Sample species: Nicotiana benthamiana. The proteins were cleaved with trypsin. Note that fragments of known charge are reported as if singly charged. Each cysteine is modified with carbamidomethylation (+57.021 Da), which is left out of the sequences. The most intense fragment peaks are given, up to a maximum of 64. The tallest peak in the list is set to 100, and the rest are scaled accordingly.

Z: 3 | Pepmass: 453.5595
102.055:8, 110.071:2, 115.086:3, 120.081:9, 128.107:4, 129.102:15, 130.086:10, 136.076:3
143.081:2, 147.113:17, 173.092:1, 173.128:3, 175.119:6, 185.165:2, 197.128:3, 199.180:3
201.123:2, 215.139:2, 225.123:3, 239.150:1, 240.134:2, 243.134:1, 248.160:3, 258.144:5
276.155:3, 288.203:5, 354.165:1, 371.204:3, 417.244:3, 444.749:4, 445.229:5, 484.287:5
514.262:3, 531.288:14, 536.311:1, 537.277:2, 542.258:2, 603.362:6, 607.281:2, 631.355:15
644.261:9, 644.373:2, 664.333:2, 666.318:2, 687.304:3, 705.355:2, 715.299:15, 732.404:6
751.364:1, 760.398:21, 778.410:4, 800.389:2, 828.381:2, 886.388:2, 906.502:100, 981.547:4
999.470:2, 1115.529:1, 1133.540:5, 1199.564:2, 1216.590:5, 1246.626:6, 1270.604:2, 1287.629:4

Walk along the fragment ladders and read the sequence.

Given a precursor m/z of 453.5595 and a charge of 3+, the neutral mass equals 1357.657 Da.

The y series goes from the C-terminus, and its starting value is water plus a proton (19.018):
y1 175.119: +156.101 = R
y2 288.203: +113.084 = L/I
y3 417.244: +129.041 = E
y4 531.288: +114.044 = N
y5 644.373: +113.085 = L/I
y? 1216.590: +572.217 = an unread stretch
y? 1287.629: +71.039 = A
Final y -> MH+: 71.03 = A

b fragments, read from the N-terminus, starting with one proton (1.007):
b2 143.081: +142.074 = perhaps A + A
b? 644.261: +501.180 = an unread stretch
b? 715.299: +71.038 = A
b? 828.381: +113.082 = L/I

From these steps alone: AA[501.180]ALNELR. L is written for L/I.

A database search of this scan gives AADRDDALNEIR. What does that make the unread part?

501.180 = DRDD (calculated 501.182)
Its calculated mass is 1357.659 Da, and the precursor gives 1357.657.

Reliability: near certain
Peak assignments: y1 = 175.12 | y2 = 288.20 | y3 = 417.24 | y4 = 531.29 | y5 = 644.37 | y10 = 1216.59 | y11 = 1287.63 | b2 = 143.08 | b6 = 644.26 | b7 = 715.30 | b8 = 828.38 | y4-NH3 = 514.26 | y10-NH3 = 1199.56 | y11-NH3 = 1270.60 | a2 = 115.09 | a7 = 687.30 | a8 = 800.39 | immonium E = 102.06